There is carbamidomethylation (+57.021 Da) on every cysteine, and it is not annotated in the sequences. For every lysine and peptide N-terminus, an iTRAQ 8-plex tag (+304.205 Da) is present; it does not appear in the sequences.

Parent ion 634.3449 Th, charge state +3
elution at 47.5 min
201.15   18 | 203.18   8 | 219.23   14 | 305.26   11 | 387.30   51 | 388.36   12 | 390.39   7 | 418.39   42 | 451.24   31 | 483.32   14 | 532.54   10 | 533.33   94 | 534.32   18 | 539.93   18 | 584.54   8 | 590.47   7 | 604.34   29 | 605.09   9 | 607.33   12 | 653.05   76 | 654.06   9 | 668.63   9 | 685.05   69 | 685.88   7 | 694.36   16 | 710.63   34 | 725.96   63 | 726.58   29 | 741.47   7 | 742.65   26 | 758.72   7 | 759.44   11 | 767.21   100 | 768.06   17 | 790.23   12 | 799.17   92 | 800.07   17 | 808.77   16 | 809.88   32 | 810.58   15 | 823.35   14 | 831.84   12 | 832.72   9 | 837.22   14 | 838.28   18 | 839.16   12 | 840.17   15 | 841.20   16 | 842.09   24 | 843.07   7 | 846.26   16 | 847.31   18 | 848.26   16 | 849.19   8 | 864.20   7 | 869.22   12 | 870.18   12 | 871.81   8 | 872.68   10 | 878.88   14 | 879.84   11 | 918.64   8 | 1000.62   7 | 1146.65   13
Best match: IDKLEQDM[+15.9949]ER [confident, 99%]
Modified residues: oxidation on M8; Molecular formula: C66[13C]14H137N21[15N]2O27S; Matched intensity: 40%; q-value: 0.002; Observed mass: 1900.013 Da; Order taken from the database: none
Peak annotations:
201.15   18 ? | 203.18   8 ? | 219.23   14 ? | 305.26   11 ? | 387.30   51 ? | 388.36   12 ? | 390.39   7 a1 | 418.39   42 b1 | 451.24   31 y3 | 483.32   14 b3^2 | 532.54   10 ? | 533.33   94 b2 | 534.32   18 b2 13C | 539.93   18 b4^2 | 584.54   8 ? | 590.47   7 ? | 604.34   29 b5^2 | 605.09   9 ? | 607.33   12 ? | 653.05   76 ? | 654.06   9 ? | 668.63   9 b6^2 | 685.05   69 y8^2 | 685.88   7 ? | 694.36   16 y5 | 710.63   34 ? | 725.96   63 b7^2 | 726.58   29 ? | 741.47   7 ? | 742.65   26 y9^2 | 758.72   7 ? | 759.44   11 ? | 767.21   100 ? | 768.06   17 ? | 790.23   12 ? | 799.17   92 b8^2 | 800.07   17 ? | 808.77   16 ? | 809.88   32 ? | 810.58   15 ? | 823.35   14 y6 | 831.84   12 ? | 832.72   9 ? | 837.22   14 ? | 838.28   18 ? | 839.16   12 ? | 840.17   15 ? | 841.20   16 ? | 842.09   24 ? | 843.07   7 ? | 846.26   16 ? | 847.31   18 ? | 848.26   16 ? | 849.19   8 ? | 864.20   7 b9^2 | 869.22   12 ? | 870.18   12 ? | 871.81   8 ? | 872.68   10 ? | 878.88   14 ? | 879.84   11 ? | 918.64   8 ? | 1000.62   7 ? | 1146.65   13 ?

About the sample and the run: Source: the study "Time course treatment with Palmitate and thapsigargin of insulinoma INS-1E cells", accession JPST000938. The sample was obtained from Rattus rattus. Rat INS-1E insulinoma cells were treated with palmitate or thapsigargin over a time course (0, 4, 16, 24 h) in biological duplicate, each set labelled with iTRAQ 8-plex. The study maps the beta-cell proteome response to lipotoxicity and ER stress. Experimental condition: material: INS-1E insulinoma cells; strain: INS-1E. Enzymatic digestion was performed using trypsin. How were the spectra acquired? On LTQ Orbitrap Velos, using CID. Expect fragment mass errors of up to 0.5 m/z.